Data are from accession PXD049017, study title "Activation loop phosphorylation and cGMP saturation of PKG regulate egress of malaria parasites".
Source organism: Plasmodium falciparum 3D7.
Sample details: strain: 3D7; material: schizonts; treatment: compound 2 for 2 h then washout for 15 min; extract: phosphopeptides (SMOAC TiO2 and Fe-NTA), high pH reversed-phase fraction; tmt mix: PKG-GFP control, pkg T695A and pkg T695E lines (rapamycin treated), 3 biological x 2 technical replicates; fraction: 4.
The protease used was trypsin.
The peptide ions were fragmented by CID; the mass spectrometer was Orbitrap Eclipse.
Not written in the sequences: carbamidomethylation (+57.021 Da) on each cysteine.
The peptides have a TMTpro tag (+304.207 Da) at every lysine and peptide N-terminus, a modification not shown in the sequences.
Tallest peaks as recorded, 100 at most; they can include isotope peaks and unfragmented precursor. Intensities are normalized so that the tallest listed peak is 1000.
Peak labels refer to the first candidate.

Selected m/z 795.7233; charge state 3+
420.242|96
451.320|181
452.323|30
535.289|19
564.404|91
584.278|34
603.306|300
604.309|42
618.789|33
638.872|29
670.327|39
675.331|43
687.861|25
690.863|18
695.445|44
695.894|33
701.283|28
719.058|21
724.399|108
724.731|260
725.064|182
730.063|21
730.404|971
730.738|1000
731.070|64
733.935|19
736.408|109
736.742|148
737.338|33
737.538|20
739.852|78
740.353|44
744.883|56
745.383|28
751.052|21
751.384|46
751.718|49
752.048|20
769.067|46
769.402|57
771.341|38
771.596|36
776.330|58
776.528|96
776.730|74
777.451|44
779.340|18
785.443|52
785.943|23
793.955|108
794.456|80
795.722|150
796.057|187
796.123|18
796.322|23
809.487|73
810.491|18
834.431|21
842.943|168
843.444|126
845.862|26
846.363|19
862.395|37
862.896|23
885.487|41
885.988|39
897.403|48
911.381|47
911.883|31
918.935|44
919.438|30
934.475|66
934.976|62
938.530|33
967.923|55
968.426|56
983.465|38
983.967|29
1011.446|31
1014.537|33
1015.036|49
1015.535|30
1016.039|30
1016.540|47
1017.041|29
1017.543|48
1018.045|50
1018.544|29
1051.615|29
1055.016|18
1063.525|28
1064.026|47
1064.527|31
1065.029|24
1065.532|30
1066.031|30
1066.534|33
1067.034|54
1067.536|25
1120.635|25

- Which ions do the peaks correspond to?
  420.242 = b1+, 451.320 = y1+, 452.323 = y1+ iso1, 535.289 = b7-H3PO4++, 564.404 = y2+, 584.278 = b7++, 603.306 = b3-H3PO4+, 604.309 = b3-H3PO4+ iso1, 618.789 = b8-H3PO4++, 638.872 = y8-H3PO4++, 675.331 = b9-H3PO4++, 687.861 = y8++, 695.445 = y3+, 695.894 = y9-H3PO4++, 701.283 = b3+, 739.852 = b10-H3PO4++, 740.353 = b10-H3PO4++ iso1, 744.883 = y9++, 745.383 = y9++ iso1, 793.955 = y11-H3PO4++, 794.456 = y11-H3PO4++ iso1, 795.722 = precursor+++, 796.057 = precursor+++ iso1, 809.487 = y4+, 810.491 = y4+ iso1, 834.431 = y11-NH3++, 842.943 = y11++, 843.444 = y11++ iso1, 845.862 = b11++, 846.363 = b11++ iso1, 862.395 = b12-H3PO4++, 862.896 = b12-H3PO4++ iso1, 897.403 = b5+, 911.381 = b12++, 911.883 = b12++ iso1, 918.935 = b13-H3PO4++, 919.438 = b13-H3PO4++ iso1, 934.475 = y13-H3PO4++, 934.976 = y13-H3PO4++ iso1, 938.530 = y5+, 967.923 = b13++, 968.426 = b13++ iso1, 983.465 = y13++, 983.967 = y13++ iso1, 1011.446 = b6+, 1051.615 = y6+, 1120.635 = y7-H3PO4+

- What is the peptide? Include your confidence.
  DNS[Phospho]PVNRS[Phospho]LENMIK
How sure: very strong

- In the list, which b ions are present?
  b1, b3, b5, b6, b7, b11, b12 and b13.

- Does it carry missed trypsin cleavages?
  After R7; 1 in total.